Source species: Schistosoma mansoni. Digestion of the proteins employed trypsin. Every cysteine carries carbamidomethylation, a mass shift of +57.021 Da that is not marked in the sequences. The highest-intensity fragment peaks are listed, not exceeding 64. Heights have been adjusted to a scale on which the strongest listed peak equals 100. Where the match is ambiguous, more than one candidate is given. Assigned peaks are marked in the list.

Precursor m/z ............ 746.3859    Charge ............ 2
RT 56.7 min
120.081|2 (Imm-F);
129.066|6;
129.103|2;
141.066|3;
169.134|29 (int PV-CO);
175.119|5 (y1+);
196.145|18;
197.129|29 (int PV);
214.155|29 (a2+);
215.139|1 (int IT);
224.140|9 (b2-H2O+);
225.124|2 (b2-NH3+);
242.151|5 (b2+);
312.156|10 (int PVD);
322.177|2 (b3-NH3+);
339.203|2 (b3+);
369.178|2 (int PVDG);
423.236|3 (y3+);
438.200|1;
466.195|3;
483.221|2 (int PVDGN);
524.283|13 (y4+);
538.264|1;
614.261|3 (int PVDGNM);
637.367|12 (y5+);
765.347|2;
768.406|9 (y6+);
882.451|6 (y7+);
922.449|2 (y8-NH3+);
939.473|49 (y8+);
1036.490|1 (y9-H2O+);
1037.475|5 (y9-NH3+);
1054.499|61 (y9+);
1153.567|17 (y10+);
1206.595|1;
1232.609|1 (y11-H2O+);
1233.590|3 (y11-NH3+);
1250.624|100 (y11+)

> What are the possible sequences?
QLPVDGNMITFTR
Confidence: firm

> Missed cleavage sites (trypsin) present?
Missed sites: 0.

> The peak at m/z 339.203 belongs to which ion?
The signal at m/z 339.203 corresponds to b3+, namely the first 3 residues (QLP), charge 1+.

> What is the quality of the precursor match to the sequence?
Using the theoretical m/z of 746.3849, one obtains an error of +1.4 ppm.

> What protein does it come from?
Aldehyde dehydrogenase,putative (G4LWI3), residues 135 to 147 (other genes whose proteins hold it: 1).